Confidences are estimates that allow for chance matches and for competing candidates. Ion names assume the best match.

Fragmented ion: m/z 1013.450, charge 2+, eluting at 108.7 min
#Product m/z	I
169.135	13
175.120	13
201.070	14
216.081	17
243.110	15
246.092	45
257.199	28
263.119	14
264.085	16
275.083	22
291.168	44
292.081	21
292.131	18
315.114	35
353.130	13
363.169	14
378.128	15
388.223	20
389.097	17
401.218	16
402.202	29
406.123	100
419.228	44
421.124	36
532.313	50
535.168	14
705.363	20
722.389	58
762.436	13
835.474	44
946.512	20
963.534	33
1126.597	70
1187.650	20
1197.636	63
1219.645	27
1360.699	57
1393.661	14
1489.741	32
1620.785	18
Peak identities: 246.092 [b_2]; 264.085 [int C[Carbamidomethyl]M-28]; 275.083 [int NC[Carbamidomethyl]]; 291.168 [y_3]; 292.081 [int C[Carbamidomethyl]M]; 292.131 [int YQ]; 363.169 [int AYQ]; 378.128 [a_3]; 389.097 [b_3-17]; 401.218 [y_4-18]; 402.202 [y_4-17]; 406.123 [b_3]; 419.228 [y_4]; 421.124 [int C[Carbamidomethyl]ME]; 532.313 [y_5]; 535.168 [int NC[Carbamidomethyl]ME]; 705.363 [y_6-17]; 722.389 [y_6]; 835.474 [y_7]; 946.512 [y_8-17]; 963.534 [y_8]; 1126.597 [y_9]; 1197.636 [y_10]; 1360.699 [y_11]; 1489.741 [y_12]; 1620.785 [y_13]
Peptide call: MNC[Carbamidomethyl]MEYAYQLW[Trp->Kynurenin]LQGSK 90%
Molecular formula: C88H132N22O27S3; Calculated monoisotopic mass: 2024.8794 Da; Intensity explained: 78%; Cleavages seen: 12 of 15; Observed mass: 2024.885 Da; Stretches of unproven order: M1-N2, G14-K16

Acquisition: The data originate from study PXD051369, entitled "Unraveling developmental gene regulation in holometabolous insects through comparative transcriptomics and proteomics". Species: Bombyx mori. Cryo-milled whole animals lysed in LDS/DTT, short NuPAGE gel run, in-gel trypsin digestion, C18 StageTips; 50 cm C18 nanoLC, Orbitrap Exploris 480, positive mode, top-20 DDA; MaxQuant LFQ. The sample: material: whole animal; time: egg, freshly laid (white); stage: egg. The sample was digested using trypsin. Instrument used: Orbitrap Exploris 480. Fragmentation used: HCD.